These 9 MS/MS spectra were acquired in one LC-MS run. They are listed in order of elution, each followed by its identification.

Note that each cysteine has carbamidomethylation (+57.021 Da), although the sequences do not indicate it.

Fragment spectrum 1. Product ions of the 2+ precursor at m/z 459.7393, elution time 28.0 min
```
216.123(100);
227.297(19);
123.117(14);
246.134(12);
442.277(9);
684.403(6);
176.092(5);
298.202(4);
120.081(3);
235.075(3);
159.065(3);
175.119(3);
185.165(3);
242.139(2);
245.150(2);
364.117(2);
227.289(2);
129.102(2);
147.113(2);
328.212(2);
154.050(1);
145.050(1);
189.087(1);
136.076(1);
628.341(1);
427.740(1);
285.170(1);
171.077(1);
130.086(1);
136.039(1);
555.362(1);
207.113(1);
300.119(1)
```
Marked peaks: y1 (175.119), y4 (442.277), y5 (555.362), y6 (684.403), b2 (235.075), b3 (364.117), b2-64 (171.077), b3-64 (300.119), parent-64^2 (427.740)
Possible peptides:
1) SM(ox)EIPGLR, very likely
Protein match: Tenascin (TNC, P24821)

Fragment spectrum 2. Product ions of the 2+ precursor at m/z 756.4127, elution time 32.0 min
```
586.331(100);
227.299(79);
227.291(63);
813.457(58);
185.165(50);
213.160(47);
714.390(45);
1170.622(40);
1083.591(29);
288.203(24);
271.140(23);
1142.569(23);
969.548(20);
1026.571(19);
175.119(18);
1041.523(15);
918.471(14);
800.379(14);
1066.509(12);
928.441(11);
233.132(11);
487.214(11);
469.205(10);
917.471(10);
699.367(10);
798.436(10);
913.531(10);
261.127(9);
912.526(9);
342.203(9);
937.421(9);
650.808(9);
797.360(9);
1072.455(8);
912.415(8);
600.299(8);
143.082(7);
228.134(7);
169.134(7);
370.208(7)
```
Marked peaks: y1 (175.119), y2 (288.203), y6 (586.331), y7 (714.390), y8 (813.457), b8 (699.367), b9 (798.436), internal GGL (228.134)
Possible peptides:
1) VVESGGGLVQPGGSLR, very likely

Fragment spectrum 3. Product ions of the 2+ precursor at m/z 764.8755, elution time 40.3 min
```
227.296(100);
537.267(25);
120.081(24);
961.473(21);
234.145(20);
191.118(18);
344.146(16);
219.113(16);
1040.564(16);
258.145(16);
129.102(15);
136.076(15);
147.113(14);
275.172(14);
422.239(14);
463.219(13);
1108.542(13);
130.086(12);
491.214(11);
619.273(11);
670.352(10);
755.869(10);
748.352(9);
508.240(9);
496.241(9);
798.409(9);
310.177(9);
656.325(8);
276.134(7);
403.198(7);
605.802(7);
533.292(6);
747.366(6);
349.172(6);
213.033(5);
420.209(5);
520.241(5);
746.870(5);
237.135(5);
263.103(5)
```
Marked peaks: y1 (147.113), y2 (234.145), y3 (349.172), y4 (420.209), y5 (533.292), y6 (670.352), y7 (798.409), y8 (961.473), y9 (1108.542), b2 (219.113), y1-18 (129.102), y1-17 (130.086), b4-18 (403.198), a2 (191.118), parent-18^2 (755.869), Imm-F (120.081), Imm-Y (136.076)
Possible peptides:
1) FATTFYQHLADSK, near certain
Protein match: Antithrombin-III (SERPINC1, P01008)

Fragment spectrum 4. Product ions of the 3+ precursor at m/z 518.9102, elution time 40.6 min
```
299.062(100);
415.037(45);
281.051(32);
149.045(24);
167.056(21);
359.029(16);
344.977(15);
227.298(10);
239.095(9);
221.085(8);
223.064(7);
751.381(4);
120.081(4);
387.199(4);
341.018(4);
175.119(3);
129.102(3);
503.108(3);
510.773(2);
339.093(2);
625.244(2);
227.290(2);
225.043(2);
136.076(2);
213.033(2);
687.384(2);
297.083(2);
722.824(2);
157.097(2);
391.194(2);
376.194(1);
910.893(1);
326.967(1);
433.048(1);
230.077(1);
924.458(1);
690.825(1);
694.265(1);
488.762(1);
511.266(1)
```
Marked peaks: y1 (175.119), y3 (387.199), y7 (924.458), Imm-F (120.081), Imm-Y (136.076)
Possible peptides:
1) QAM(ox)FHYFQVPDR, very likely
Protein match: N-acetyl-D-glucosamine kinase (NAGK, Q9UJ70)

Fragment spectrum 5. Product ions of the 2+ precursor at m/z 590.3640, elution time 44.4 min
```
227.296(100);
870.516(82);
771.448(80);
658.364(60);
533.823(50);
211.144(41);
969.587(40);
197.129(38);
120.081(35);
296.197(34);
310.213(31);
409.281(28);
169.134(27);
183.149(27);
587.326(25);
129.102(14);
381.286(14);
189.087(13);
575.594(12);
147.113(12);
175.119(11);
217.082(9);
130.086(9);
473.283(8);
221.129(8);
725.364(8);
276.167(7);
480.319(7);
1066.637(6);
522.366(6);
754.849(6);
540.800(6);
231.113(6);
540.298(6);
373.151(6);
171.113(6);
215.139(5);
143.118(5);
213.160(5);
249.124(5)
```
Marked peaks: y1 (175.119), y4 (473.283), y5 (587.326), y6 (658.364), y7 (771.448), y8 (870.516), y9 (969.587), y10 (1066.637), y10^2 (533.823), b2 (211.144), b3 (310.213), b4 (409.281), b5 (522.366), a2 (183.149), a4 (381.286), internal PV-28 (169.134), internal PV (197.129), internal VL (213.160), internal PVV (296.197), internal PVVLA (480.319)
Possible peptides:
1) LPVVLANGQIR, near certain
Protein match: IgGFc-binding protein (FCGBP, Q9Y6R7)

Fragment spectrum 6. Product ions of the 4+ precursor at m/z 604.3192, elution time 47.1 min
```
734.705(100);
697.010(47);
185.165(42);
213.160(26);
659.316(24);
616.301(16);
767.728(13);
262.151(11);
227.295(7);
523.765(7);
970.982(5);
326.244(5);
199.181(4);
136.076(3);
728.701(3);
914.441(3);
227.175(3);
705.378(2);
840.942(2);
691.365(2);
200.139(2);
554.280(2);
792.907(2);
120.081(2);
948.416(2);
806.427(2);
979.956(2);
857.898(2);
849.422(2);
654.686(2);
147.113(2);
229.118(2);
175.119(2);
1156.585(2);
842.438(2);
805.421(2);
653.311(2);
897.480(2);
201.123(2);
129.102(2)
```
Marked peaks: y1 (175.119), y2 (262.151), y9^2 (523.765), y14^3 (554.280), y16^3 (616.301), y17^3 (659.316), y18^3 (697.010), y19^3 (734.705), y20^3 (767.728), b2 (213.160), b3 (326.244), y17-17^2 (979.956), a2 (185.165), parent^3 (805.421), internal IL-28 (199.181), internal EV-28 (201.123), internal IL (227.175), internal EV (229.118)
Possible peptides:
1) LVILEGELERSEERAEVAESR, very likely

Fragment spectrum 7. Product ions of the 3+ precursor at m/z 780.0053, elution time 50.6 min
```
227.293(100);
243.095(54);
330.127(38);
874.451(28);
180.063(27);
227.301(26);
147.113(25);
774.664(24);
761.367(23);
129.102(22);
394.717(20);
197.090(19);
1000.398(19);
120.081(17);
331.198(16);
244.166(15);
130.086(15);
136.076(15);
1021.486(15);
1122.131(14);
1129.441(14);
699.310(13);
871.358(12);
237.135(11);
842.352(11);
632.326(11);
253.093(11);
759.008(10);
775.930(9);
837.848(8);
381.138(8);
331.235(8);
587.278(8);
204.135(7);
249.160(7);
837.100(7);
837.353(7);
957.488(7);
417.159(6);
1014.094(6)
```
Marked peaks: y1 (147.113), y2 (244.166), y3 (331.198), y6 (632.326), y7 (761.367), y8 (874.451), y9 (1021.486), b2 (253.093), b6 (699.310), b8 (871.358), b9 (1000.398), b10 (1129.441), y1-18 (129.102), y1-17 (130.086), y9-64 (957.488), Imm-F (120.081)
Possible peptides:
1) DHFGLEGDEESTM(ox)LEDSVSPK, near certain
Protein match: Talin-1 (TLN1, Q9Y490)

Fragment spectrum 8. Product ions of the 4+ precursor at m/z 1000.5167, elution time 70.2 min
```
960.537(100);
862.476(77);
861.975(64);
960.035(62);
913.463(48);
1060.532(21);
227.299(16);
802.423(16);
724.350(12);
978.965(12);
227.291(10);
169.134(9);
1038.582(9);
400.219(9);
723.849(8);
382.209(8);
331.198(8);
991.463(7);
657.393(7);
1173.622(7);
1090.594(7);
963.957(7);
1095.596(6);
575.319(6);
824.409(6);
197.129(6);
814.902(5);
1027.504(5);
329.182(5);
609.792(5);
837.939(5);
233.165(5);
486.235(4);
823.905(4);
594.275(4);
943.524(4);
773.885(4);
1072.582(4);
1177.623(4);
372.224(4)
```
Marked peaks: y3 (331.198), y6 (657.393), y17^2 (861.975), y19^2 (960.035), y22^2 (1095.596), b10^2 (609.792), b12^2 (723.849), b14^2 (823.905), b17^2 (991.463), b14-18^2 (814.902), a2 (233.165), internal PGSPF (486.235), b12^2 13C (724.350), b14^2 13C (824.409), y17^2 13C (862.476), y19^2 13C (960.537)
Possible peptides:
1) FLPREEGPYEVEVTYDGVPVPGSPFPLEAVAPTKPSK, very likely
Protein match: Filamin-A (FLNA, P21333)

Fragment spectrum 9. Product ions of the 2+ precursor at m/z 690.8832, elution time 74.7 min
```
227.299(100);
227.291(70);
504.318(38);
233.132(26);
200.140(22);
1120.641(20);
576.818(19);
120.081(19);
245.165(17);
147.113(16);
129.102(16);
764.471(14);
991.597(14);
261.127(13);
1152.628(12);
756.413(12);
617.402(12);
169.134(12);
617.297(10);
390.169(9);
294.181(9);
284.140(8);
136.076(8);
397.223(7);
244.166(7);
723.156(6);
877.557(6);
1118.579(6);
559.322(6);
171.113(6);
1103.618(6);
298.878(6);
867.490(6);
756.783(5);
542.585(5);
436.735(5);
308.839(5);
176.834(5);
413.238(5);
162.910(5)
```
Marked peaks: y1 (147.113), y2 (294.181), y4 (504.318), y5 (617.402), y6 (764.471), y7 (877.557), y8 (991.597), y9 (1120.641), b2 (261.127), b3 (390.169), b5 (617.297), y1-18 (129.102), y9-17 (1103.618), a2 (233.132), Imm-F (120.081)
Possible peptides:
1) M(ox)LENIFLPLFK, near certain
Protein match: AMP deaminase 3 (AMPD3, Q01432)

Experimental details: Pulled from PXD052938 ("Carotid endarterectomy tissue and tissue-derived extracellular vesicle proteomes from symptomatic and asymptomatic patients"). In terms of species, the sample is from Homo sapiens. The proteins had been digested by trypsin. Acquisition details: instrument Orbitrap Exploris 480, fragmentation HCD.